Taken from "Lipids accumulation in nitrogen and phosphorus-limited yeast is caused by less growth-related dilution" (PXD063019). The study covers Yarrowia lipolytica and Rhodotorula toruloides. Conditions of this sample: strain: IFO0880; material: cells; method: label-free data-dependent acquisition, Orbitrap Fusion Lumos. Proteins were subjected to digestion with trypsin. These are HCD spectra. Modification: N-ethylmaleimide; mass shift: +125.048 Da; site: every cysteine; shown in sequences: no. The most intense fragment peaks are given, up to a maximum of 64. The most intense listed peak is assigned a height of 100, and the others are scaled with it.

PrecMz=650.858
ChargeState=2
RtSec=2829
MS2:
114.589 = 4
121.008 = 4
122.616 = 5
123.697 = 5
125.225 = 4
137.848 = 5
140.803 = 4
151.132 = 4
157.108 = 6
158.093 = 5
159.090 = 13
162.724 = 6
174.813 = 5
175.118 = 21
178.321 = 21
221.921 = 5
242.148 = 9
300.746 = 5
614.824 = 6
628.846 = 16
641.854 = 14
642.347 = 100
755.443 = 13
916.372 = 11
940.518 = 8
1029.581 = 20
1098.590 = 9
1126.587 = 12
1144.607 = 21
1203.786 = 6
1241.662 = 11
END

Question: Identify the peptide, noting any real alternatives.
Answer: RDTVVAIQGWR, probability 0.99

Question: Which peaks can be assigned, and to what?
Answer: 175.118 -> y1; 1029.581 -> y9; 1144.607 -> y10; 642.347 -> b6; 755.443 -> b7; 940.518 -> b9; 1126.587 -> b10; 157.108 -> y1-18; 158.093 -> y1-17; 641.854 -> parent-18(2+); 242.148 -> IQ internal; 159.090 -> imm(W)

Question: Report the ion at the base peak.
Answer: You are looking at b6 at m/z 642.347, which corresponds to the first 6 residues (RDTVVA), charge 1+.

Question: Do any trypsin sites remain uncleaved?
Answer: Yes; the enzyme missed 1, after R1.

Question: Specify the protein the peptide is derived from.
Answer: Pyruvate kinase (Rt10032_c21g6476, A0A511KQ11, Rhodotorula toruloides), residues 533 to 543 (shared; other genes: 2).

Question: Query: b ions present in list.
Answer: b6, b7, b9 and b10.